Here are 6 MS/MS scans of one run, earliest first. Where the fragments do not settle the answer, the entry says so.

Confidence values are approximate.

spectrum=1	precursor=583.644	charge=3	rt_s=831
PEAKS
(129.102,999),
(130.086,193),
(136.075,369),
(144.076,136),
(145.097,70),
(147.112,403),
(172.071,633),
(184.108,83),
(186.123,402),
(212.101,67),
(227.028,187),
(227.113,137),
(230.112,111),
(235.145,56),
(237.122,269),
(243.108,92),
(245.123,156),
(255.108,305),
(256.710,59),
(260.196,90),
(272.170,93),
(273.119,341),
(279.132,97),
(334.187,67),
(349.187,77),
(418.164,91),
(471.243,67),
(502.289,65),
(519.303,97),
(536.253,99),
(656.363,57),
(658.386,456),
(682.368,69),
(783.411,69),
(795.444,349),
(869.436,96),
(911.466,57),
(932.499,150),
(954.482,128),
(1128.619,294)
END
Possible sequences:
1. (carb)-GATYGKPVHHGVNQLK (90%)
Share of listed intensity explained: 75%
Identified fragments: 129.102 = y1-H2O | 130.086 = y1-NH3 | 136.075 = imm Y | 144.076 = a2 | 147.112 = y1 | 172.071 = b2 | 186.123 = int. GK | 243.108 = int. NQ | 245.123 = a3 | 255.108 = b3-H2O | 260.196 = y2 | 273.119 = b3 | 334.187 = int. PVH | 349.187 = int. YGK | 471.243 = int. PVHH | 658.386 = y6 | 795.444 = y7 | 932.499 = y8 | 954.482 = b9 | 1128.619 = y10

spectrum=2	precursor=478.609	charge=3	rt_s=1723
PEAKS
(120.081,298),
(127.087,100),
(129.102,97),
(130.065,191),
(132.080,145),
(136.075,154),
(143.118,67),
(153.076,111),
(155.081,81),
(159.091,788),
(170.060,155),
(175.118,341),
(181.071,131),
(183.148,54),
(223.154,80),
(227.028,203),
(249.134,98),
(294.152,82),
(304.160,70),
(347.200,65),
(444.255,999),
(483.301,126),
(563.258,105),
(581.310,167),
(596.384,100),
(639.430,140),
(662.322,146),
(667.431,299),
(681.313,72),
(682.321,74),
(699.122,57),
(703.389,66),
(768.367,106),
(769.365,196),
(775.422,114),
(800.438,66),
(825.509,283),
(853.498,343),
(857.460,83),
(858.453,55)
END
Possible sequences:
1. (cam)-RVGIIAWHPTAR (60%)
Identified fragments: 159.091 = imm W | 175.118 = y1 | 347.200 = y3 | 444.255 = y4 | 483.301 = b4 | 581.310 = y5 | 596.384 = b5 | 639.430 = a6 | 667.431 = b6 | 825.509 = a7 | 853.498 = b7

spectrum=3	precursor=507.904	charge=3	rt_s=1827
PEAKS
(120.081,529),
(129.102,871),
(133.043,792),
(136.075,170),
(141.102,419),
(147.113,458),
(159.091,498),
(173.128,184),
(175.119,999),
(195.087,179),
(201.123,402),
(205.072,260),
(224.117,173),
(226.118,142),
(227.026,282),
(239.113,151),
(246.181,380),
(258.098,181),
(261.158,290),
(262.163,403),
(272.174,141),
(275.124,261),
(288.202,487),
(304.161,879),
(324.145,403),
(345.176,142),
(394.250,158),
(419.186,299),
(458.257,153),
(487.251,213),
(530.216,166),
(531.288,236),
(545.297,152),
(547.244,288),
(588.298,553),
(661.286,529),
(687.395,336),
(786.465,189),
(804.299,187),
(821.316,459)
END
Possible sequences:
1. (carb)-SIKDTIC(cam)NQDER (65%)
2. SIK(carb)DTIC(cam)NQDER (20%)
The fragments leave the site open.
Identified fragments (first sequence): 133.043 = imm C(cam) | 175.119 = y1 | 226.118 = b2-H2O | 304.161 = y2 | 345.176 = int. KDT | 419.186 = y3 | 458.257 = int. IKDT | 487.251 = b4 | 530.216 = y4-NH3 | 547.244 = y4 | 588.298 = b5 | 661.286 = y5 | 804.299 = y6-NH3 | 821.316 = y6

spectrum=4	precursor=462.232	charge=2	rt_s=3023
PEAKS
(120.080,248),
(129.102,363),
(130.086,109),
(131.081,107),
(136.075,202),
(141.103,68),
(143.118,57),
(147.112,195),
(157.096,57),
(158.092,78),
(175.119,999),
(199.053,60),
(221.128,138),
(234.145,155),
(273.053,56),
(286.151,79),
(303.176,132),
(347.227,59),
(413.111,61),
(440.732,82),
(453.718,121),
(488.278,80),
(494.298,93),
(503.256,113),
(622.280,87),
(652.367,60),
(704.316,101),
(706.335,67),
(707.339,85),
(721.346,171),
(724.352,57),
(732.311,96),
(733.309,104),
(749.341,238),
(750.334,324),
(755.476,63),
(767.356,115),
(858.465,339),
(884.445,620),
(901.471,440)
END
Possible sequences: not identified

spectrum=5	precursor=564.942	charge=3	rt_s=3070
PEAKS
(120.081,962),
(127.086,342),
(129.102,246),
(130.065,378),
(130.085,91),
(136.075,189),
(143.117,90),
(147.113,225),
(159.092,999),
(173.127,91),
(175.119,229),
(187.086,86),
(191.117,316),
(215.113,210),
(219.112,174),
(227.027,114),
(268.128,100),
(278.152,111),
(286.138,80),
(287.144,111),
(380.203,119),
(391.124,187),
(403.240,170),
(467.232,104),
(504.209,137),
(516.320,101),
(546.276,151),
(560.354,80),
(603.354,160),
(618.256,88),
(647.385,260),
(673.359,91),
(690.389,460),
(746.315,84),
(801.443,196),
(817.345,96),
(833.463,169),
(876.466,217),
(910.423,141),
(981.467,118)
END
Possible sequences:
1. C(cam)TELNQAWSSLGK(carb)R (90%)
Share of listed intensity explained: 36%
Identified fragments: 159.092 = imm W | 175.119 = y1 | 391.124 = b3 | 403.240 = y3 | 504.209 = b4 | 516.320 = y4 | 603.354 = y5 | 618.256 = b5 | 673.359 = y6-NH3 | 690.389 = y6 | 746.315 = b6 | 817.345 = b7 | 876.466 = y7

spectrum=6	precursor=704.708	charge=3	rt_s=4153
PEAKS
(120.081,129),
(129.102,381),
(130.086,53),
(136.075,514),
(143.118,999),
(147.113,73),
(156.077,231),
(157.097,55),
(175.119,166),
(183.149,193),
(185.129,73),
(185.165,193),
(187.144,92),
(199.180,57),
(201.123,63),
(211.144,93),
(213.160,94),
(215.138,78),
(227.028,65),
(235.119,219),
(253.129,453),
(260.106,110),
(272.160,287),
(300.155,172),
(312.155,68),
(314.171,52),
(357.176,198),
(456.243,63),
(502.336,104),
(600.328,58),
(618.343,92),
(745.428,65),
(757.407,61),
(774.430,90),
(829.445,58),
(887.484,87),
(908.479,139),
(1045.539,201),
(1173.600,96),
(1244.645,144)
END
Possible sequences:
1. (cam)-LEGVLAEVAQHYQDTLIR (70%)
Identified fragments: 129.102 = int. GV-CO | 136.075 = imm Y | 143.118 = a1 | 157.097 = int. GV | 175.119 = y1 | 185.129 = int. LA | 185.165 = int. VL-CO | 187.144 = int. TL-CO | 213.160 = int. VL | 215.138 = int. TL | 272.160 = a2 | 300.155 = b2 | 314.171 = int. LAE | 357.176 = b3 | 456.243 = b4 | 502.336 = y4 | 600.328 = y5-NH3 | 745.428 = y6 | 908.479 = y7 | 1045.539 = y8 | 1173.600 = y9 | 1244.645 = y10

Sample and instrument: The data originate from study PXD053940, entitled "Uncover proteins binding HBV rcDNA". Taxon: Homo sapiens. Experimental condition: strain: HepG2-NTCP-K7; material: cell extract; time: 5 min; extract: streptavidin bead pull-down, urea elution. enzyme=trypsin. Instrument: Orbitrap Exploris 480 (fragmentation by HCD).